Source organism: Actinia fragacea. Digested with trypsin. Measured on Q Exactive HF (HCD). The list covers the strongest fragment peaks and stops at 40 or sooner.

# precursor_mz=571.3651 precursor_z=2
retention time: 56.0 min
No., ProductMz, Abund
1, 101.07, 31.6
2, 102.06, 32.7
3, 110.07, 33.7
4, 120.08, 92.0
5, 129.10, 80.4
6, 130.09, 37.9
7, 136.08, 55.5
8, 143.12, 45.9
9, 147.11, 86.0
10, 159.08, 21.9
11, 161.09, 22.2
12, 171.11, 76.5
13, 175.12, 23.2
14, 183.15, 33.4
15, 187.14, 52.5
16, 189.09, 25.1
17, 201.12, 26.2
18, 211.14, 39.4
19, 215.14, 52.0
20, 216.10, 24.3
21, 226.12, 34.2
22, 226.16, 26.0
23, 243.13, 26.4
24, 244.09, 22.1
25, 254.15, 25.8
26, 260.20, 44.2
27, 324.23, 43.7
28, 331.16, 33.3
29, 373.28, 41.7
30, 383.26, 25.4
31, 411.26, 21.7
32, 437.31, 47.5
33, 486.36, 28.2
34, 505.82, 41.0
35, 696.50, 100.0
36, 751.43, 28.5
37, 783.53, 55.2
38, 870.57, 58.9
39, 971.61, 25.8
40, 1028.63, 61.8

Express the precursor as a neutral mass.
By the relation M = (m/z − 1.00728) × 2, M is 1140.716 Da.

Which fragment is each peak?
y_6 at 696.50; y_1 at 147.11; y_1-18 at 129.10; b_2 at 171.11; y_10 at 1028.63; y_8 at 870.57; y_7 at 783.53; int PLLL at 437.31; a_2 at 143.12; y_2 at 260.20; int PLL at 324.23; y_3 at 373.28; y_10-18^2 at 505.82; int PL at 211.14; y_1-17 at 130.09; int PL-28 at 183.15; b_8-18 at 751.43; y_4 at 486.36; b_3-18 at 254.15; y_9 at 971.61; y_7-18^2 at 383.26; int TS at 189.09; int TS-28 at 161.09; int GT at 159.08; int SPLL at 411.26

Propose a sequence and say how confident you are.
1. LGTSSPLLLIK [0.99]

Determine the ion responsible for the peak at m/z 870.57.
m/z 870.57 is identified as y_8, representing the last 8 residues (SSPLLLIK), charge 1+.

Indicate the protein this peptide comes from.
Uncharacterized protein LOC116297563 (LOC116297563, A0A6P8HZ64, Actinia tenebrosa), residues 716 to 726; the same sequence is also encoded elsewhere (other genes: 1).

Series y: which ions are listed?
y1, y2, y3, y4, y6, y7, y8, y9 and y10.